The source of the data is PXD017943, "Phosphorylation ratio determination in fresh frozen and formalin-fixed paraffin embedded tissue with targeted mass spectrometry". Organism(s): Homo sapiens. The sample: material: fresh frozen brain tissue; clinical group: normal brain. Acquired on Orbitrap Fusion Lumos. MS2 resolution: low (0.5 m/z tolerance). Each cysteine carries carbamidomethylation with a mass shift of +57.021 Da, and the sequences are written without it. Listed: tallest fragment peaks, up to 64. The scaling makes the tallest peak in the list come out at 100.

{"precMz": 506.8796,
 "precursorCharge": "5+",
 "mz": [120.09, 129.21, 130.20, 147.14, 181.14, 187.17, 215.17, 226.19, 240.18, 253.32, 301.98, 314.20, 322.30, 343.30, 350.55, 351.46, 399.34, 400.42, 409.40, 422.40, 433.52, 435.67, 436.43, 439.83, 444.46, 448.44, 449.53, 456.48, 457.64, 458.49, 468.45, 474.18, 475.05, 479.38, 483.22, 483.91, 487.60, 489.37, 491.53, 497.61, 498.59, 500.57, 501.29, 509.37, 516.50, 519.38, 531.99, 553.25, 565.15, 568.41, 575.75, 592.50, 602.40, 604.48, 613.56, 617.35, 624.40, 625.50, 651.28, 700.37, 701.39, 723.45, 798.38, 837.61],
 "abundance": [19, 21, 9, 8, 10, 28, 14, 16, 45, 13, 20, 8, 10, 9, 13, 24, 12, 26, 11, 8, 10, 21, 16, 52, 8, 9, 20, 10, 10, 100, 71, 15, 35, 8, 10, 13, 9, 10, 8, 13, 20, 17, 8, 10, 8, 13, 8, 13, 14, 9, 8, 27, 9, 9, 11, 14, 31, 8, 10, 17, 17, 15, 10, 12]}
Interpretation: RAHGT[+79.9663]PPPVSPKPPPPPTAPKPVK 95%
Theoretical neutral mass: 2529.3621 Da
Precursor error: -0.2 ppm
Protein: Caskin-1 (CASKIN1, Q8WXD9)
Neutral mass: 2529.362 Da
Order not shown by the fragments: R1-G4, T5-P6, P7-K12, P17-A19, P20-K21, P22-V23
Labelled peaks: 147.14 -> y1 | 343.30 -> y3 | 568.41 -> y5 | 837.61 -> y8 | 516.50 -> y10^2+ | 613.56 -> y12^2+ | 422.40 -> b4 | 700.37 -> b6 | 468.45 -> b13^3+ | 253.32 -> b5-H3PO4^2+ | 602.40 -> b6-H3PO4 | 491.53 -> b10-H3PO4^2+ | 129.21 -> a1 or y1-H2O | 604.48 -> b12-H3PO4^2+ or y12-H2O^2+ | 487.60 -> precursor-H3PO4^5+